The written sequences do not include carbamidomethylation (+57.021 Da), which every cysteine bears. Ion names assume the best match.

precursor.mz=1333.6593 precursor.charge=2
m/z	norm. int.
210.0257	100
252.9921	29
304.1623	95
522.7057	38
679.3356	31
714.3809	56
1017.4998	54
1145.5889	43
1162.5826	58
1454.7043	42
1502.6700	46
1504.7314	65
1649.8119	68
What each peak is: y2 at 304.16 | y9 at 1162.58 | y13 at 1649.81 | b6 at 714.38 | b9 at 1017.50 | b12 2+ at 679.34 | b13 at 1504.73
Sequence: IVERSEAMTPWGFPPLFQFEER (0.60)

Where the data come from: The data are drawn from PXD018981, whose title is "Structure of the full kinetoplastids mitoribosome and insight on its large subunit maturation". The study's record names Leishmania tarentolae and Trypanosoma cruzi cruzi. Digestion was done with trypsin. Fragmentation: HCD; instrument: Q Exactive.